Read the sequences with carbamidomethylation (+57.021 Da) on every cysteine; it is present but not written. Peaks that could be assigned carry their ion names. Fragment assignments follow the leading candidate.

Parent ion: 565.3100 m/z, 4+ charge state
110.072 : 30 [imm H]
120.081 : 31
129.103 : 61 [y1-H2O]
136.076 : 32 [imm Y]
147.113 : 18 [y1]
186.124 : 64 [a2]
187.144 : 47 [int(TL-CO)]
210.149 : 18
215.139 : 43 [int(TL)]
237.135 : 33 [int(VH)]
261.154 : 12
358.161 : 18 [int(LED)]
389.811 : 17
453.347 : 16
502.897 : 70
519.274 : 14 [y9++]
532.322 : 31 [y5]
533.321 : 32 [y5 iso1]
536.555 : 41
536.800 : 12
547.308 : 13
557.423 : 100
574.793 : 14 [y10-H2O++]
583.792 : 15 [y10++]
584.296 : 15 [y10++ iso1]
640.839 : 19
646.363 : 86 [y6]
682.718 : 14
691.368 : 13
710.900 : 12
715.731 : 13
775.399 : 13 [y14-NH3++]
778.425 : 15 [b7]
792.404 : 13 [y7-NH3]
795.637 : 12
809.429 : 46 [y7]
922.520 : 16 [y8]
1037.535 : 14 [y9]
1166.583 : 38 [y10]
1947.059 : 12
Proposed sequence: NVVHQLSVTLEDLYNGATRK picked at isotope +1
Estimated confidence: 90%
Elemental formula: C98H161N29O32
Explained intensity: 63%
Bonds covered: 8 of 19
Residues the ladder does not order: N1-S7, V8-L10, G16-R19

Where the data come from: Sample organism: Homo sapiens. The peptides result from digestion with trypsin. Precursor fragmentation: HCD.